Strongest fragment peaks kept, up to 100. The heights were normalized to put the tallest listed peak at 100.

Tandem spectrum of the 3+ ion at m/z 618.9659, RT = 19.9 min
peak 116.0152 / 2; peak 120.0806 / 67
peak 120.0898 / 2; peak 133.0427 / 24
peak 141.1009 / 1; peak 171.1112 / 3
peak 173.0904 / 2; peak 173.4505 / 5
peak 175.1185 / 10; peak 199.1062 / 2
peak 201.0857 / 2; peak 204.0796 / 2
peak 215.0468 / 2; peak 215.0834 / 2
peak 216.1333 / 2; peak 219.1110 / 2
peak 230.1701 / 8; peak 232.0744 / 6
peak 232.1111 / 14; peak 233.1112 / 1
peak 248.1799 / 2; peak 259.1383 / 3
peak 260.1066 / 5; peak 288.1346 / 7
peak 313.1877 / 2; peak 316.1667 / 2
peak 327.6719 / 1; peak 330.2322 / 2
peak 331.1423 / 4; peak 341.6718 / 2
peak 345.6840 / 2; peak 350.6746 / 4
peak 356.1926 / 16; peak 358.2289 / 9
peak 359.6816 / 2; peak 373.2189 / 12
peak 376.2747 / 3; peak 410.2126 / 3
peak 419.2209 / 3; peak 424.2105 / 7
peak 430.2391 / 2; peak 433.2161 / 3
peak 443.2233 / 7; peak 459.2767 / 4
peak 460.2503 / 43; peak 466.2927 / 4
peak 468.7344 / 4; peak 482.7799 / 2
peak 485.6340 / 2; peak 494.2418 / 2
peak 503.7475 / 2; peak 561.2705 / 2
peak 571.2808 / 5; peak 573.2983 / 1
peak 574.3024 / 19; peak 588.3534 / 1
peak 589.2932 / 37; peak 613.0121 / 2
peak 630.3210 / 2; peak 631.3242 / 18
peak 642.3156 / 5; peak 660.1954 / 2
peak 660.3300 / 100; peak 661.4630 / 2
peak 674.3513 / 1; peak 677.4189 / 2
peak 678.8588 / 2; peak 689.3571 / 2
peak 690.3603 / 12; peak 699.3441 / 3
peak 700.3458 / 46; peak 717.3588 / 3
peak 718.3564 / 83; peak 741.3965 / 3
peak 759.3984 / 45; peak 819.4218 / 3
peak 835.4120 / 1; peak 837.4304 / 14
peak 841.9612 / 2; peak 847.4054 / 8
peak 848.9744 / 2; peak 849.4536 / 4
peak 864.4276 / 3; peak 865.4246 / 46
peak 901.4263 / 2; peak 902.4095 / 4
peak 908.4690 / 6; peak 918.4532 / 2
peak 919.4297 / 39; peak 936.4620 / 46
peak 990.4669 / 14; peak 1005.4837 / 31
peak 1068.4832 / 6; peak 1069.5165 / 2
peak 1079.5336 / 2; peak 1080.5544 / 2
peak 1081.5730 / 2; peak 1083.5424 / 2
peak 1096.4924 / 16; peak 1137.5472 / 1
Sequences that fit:
1. [TMT6plex]-QTDGSFAC[Carbamidomethyl]VAESPTR	firm
PTMs: a TMT 6/10/11-plex tag on the N-terminus and carbamidomethylation on C8
Molecular formula: C74[13C]4H124N21[15N]O28S
Matched intensity: 82%
Bond coverage: 13 of 14
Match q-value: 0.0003
Ion assignments: 120.0806: immonium F; 133.0427: immonium C(cam); 171.1112: int(VA); 173.0904: int(AE-CO); 175.1185: y1+; 199.1062: int(PT); 201.0857: int(AE); 204.0796: int(AC[Carbamidomethyl]-CO); 219.1110: int(FA); 230.1701: cleaved tag; 232.0744: int(AC[Carbamidomethyl]); 232.1111: int(C[Carbamidomethyl]V-CO); 259.1383: y2-NH3+; 260.1066: int(C[Carbamidomethyl]V); 330.2322: a1+; 331.1423: int(AC[Carbamidomethyl]V); 356.1926: y3-NH3+; 358.2289: b1+; 373.2189: y3+; 443.2233: y4-NH3+; 459.2767: b2+; 460.2503: y4+; 571.2808: y5-H2O+; 574.3024: b3+; 589.2932: y5+; 631.3242: b4+; 642.3156: y6-H2O+; 660.3300: y6+; 690.3603: a5+; 700.3458: b5-H2O+; 718.3564: b5+; 759.3984: y7+; 837.4304: a6+; 865.4246: b6+; 901.4263: y8-H2O+; 902.4095: y8-NH3+; 908.4690: a7+; 918.4532: b7-H2O+; 919.4297: y8+; 936.4620: b7+; 990.4669: y9+; 1096.4924: b8+

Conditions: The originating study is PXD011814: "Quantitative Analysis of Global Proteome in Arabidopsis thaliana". This one is from Arabidopsis thaliana. Experimental condition: material: seedling. The protein sample was treated with trypsin for digestion. MS/MS on Q Exactive, fragmentation by HCD.